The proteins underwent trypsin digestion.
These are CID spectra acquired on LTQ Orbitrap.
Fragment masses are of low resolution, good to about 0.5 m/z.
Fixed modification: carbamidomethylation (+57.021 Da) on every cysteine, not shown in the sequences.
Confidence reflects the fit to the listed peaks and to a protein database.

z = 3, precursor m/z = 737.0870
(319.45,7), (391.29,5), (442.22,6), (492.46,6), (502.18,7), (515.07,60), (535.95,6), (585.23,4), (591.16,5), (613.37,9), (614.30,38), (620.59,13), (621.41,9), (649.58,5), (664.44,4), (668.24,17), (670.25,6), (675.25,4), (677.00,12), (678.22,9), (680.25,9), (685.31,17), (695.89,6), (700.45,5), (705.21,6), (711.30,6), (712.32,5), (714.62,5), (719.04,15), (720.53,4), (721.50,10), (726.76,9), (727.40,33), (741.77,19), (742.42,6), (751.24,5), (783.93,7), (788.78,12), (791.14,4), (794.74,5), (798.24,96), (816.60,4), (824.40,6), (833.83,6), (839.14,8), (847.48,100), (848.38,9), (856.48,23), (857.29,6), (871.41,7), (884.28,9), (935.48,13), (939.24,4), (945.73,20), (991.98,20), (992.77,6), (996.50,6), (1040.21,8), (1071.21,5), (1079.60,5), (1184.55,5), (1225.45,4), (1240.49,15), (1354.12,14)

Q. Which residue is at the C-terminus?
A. K, that is, lysine.

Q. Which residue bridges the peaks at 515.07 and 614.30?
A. That is a gap of 99.23, so it matches valine (V) (residue mass 99.07).

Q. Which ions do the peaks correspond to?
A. 515.07 = y5, 614.30 = y6 +V, 727.40 = y7 +L, 856.48 = y8 +E, 884.28 = y17 2+, 442.22 = b4, 741.77 = b14 2+, 798.24 = b15 2+ +L, 847.48 = b16 2+ +V, 945.73 = b18 2+ +PV, 996.50 = b19 2+ +T, 668.24 = b13-H2O 2+, 839.14 = b16-H2O 2+, 620.59 = y12 2+ or b12 2+, 1240.49 = b12 or y12, 857.29 = y8 iso1

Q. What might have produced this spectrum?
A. KLAEEILGDAEAIELVPVTAK
Probability: 0.99

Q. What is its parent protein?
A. Amino acid ABC transporter substrate-binding protein (PAAT family) (C8U37_11425, A0A2T5IHG3), residues 85 to 105.